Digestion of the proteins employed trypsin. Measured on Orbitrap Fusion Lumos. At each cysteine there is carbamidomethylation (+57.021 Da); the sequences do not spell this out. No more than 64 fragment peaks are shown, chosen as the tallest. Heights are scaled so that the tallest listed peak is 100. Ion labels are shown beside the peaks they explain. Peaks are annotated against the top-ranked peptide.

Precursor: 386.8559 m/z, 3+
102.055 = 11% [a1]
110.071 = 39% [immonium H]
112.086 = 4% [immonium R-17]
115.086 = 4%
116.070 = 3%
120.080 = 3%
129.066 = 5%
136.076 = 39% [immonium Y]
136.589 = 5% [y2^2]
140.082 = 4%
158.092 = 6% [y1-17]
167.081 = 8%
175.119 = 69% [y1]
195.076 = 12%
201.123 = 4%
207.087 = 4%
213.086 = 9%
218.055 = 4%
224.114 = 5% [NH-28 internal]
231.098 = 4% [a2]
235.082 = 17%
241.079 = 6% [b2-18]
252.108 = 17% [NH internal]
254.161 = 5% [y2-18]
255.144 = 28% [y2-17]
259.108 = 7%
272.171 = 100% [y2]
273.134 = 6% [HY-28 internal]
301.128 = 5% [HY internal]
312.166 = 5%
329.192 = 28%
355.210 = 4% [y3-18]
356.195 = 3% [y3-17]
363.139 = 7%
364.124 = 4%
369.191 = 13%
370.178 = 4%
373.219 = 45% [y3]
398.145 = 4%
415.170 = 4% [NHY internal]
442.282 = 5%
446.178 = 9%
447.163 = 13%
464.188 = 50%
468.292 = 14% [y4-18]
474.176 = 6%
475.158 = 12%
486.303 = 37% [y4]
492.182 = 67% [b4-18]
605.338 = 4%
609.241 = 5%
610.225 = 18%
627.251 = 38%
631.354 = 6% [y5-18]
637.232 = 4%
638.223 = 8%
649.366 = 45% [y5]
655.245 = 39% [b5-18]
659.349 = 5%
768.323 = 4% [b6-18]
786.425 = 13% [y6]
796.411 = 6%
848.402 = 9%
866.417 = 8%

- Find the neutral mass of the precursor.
  1157.546 Da, the result of (m/z minus 1.00728) times 3.

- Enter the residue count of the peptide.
  The peptide is 9 residues long.

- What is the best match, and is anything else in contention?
  EENHYLTPR
Confidence: 99%